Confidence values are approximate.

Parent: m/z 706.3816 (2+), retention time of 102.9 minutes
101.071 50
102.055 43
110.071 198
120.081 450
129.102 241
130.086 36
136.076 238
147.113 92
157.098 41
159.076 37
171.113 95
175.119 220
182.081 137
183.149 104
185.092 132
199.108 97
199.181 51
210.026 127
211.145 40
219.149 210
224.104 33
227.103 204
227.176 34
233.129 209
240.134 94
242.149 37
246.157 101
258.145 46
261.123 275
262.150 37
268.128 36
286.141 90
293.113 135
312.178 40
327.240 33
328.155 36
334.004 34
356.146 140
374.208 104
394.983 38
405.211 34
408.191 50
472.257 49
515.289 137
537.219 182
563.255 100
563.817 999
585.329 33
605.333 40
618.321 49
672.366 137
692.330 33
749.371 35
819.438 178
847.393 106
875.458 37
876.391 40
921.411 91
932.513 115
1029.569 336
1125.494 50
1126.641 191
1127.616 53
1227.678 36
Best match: SPTPPLFSLPEAR - 0.99
Monoisotopic mass: 1410.7507 Da | Share of listed intensity explained: 53% | Bonds covered: 10 of 12 | Protein: THO complex subunit 1 (THOC1, Q96FV9) | Measured neutral mass: 1410.749 Da | Order not fixed by the main ion series: S1-P2, P10-E11
Peak annotations: y1 (175.119), y2 (246.157), y4 (472.257), y5 (585.329), y6 (672.366), y7 (819.438), y8 (932.513), y9 (1029.569), y9++ (515.289), y10 (1126.641), y10++ (563.817), y11 (1227.678), b2 (185.092), b3 (286.141), y11-H2O++ (605.333), b3-H2O (268.128), a2 (157.098), a3 (258.145), int. PT-CO (171.113), int. PL-CO (183.149), int. PT (199.108), int. PL (211.145), int. PE (227.103), immonium E (102.055), immonium F (120.081)

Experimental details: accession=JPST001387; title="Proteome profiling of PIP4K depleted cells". The sample is from Homo sapiens. Sample details: strain: U2OS; material: cells. Protein digestion was performed with trypsin. Note that the instrument was Q Exactive.